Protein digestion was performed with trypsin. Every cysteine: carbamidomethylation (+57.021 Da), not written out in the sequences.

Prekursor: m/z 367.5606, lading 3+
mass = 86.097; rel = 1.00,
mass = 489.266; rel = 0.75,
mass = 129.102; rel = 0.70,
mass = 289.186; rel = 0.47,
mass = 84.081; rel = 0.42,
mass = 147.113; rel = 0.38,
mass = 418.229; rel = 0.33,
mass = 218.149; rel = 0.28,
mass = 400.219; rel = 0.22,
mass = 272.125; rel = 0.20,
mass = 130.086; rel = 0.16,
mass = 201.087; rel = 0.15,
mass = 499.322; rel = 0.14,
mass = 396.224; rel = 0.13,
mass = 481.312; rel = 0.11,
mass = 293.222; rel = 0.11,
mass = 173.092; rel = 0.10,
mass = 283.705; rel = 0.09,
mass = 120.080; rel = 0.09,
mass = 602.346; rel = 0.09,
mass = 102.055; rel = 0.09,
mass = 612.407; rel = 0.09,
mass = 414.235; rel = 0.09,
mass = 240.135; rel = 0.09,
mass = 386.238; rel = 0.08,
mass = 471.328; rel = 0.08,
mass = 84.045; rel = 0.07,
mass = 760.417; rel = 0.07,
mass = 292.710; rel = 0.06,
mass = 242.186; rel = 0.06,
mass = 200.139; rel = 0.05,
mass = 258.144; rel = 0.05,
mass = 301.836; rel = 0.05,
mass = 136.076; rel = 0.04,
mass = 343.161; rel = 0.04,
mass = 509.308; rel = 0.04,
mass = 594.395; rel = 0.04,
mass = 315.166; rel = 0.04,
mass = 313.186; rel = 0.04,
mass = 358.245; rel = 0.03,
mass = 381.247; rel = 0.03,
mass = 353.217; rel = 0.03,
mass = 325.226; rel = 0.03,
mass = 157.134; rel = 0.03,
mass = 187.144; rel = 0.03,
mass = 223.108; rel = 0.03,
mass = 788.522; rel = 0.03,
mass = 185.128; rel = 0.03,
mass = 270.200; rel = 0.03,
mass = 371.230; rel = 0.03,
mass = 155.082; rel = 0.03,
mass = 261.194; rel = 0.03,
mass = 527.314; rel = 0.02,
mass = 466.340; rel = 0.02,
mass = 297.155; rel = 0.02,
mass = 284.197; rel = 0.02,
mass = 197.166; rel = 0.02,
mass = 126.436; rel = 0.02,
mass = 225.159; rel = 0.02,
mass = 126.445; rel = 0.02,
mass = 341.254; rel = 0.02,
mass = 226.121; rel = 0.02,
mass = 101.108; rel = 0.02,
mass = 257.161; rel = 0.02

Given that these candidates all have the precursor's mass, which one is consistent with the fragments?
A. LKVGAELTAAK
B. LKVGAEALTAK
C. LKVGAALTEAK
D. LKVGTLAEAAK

D: LKVGTLAEAAK.

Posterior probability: 0.99
Fragment matches: 84.05: imm E-H2O, 84.08: imm K-NH3, 86.10: imm L/I, 101.11: imm K, 102.06: imm E, 129.10: y1-H2O, 130.09: y1-NH3, 147.11: y1, 157.13: LA-CO internal, 173.09: AE-CO internal, 185.13: LA internal, 200.14: y2-H2O, 201.09: AE internal, 218.15: y2, 225.16: b2-NH3, 240.14: VGT-H2O internal, 242.19: b2, 258.14: VGT internal, 272.13: AEA internal, 289.19: y3, 341.25: b3, 343.16: AEAA internal, 371.23: VGTL internal, 381.25: b4-NH3, 386.24: KVGT internal, 400.22: y4-H2O, 418.23: y4, 471.33: a5, 481.31: b5-H2O, 489.27: y5, 499.32: b5, 594.40: b6-H2O, 602.35: y6, 612.41: b6, 760.42: y8